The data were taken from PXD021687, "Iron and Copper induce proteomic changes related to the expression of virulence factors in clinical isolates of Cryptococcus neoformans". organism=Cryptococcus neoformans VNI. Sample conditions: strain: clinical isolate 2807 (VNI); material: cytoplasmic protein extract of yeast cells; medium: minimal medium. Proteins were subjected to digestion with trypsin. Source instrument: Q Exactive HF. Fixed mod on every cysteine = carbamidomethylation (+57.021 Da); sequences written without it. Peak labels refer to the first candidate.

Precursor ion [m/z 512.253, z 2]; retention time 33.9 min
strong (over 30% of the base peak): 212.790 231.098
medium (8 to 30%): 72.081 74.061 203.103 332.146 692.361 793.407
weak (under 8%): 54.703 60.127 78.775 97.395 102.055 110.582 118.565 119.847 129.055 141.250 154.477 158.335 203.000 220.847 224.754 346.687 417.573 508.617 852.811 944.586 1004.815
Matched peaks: 692.361 y_6, 346.687 y_6 2+, 793.407 y_7 +T, 231.098 b_2 +TE, 332.146 b_3 +T, 74.061 a_1, 203.103 a_2, 102.055 immonium E
Ranked matches:
- TETPAFTEK | good
Modifications: none
Elemental formula: C45H70N10O17
Theoretical neutral mass: 1022.4920 Da
Intensity explained: 37%
Bond coverage: 2 of 8
From protein: 60S ribosomal protein L6 (CNAG_02234, J9VSJ2)
Location: 38-46